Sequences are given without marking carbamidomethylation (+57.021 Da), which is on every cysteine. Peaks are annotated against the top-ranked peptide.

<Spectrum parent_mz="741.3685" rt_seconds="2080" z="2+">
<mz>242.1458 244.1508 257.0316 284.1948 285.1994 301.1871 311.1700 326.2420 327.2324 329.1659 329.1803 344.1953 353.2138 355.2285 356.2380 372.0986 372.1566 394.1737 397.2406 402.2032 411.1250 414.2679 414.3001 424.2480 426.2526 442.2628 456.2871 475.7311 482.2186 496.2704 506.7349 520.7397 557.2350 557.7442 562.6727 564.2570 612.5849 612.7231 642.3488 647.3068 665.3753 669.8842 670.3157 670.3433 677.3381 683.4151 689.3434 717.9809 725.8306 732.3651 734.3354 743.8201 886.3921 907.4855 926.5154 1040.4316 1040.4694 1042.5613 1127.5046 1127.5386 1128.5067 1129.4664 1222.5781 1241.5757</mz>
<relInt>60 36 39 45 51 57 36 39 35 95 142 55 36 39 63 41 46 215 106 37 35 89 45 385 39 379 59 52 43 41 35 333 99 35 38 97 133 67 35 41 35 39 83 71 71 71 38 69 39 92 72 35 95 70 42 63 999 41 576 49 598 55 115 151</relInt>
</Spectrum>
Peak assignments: 1040.47 [y9], 1128.51 [y10 M+1], 1127.50 [y10], 424.25 [b5-H2O], 442.26 [b5], 520.74 [y9++], 394.17 [y3], 1222.58 [y11-H2O], 557.24 [y4], 564.26 [y10++], 886.39 [y7], 732.37 [parent-H2O++], 414.27 [a5], 670.32 [y5], 677.34 [y12++], 907.49 [b10-H2O], 242.15 [b3], 284.19 [int. GLL], 355.23 [b4]
Top hit: AGLLSPGDTLYCSK
How sure: almost certain
Theoretical neutral mass: 1480.7232 Da
Mass error: -0.5 ppm
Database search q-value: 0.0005
Source protein: DNA methyltransferase CcrM (ccrMIM, B8GZ33)
Residues: 281-294
Protein's organism: Caulobacter vibrioides
Measured neutral mass: 1480.722 Da
Order not fixed by the main ion series: A1-G2, P6-G7, D8-T9, C12-K14

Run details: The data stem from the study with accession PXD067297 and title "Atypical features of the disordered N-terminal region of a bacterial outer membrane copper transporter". The biological material was derived from Caulobacter vibrioides NA1000. The sample: strain: NA1000; medium: PYE. The peptides come from proteins digested with trypsin. The peptides were measured on timsTOF Pro.